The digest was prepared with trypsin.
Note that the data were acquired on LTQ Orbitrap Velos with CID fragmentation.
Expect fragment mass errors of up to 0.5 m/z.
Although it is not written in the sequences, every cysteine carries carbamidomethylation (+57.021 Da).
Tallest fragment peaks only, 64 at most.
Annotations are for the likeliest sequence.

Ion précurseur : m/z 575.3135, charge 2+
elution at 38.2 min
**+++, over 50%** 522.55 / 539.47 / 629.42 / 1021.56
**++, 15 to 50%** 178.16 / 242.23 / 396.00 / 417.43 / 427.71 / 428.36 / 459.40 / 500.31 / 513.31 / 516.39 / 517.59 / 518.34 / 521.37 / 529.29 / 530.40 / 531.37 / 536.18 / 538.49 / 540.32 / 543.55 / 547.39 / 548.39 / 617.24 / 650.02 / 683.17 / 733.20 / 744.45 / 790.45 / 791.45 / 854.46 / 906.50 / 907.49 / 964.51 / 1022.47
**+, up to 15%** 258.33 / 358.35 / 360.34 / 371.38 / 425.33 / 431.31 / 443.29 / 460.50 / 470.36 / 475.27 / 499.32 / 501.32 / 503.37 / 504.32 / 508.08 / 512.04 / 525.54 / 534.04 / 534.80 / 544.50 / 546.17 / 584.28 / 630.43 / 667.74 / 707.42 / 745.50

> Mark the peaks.
499.32 y4-NH3, 516.39 y4, 521.37 b5, 629.42 y5, 630.43 y5 isotope, 744.45 y6, 745.50 y6 isotope, 907.49 y7, 964.51 y8, 1021.56 y9, 1022.47 y9 isotope

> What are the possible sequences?
KGGYDLVLER, probability 99%

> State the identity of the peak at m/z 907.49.
What appears at m/z 907.49 is y7, namely the last 7 residues (YDLVLER), charge 1+.

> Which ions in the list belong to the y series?
y4, y5, y6, y7, y8 and y9.

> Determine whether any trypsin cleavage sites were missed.
n = 1; after K1.

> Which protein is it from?
Skp-like protein (PP_1600, Q88MH1), residues 134 to 143.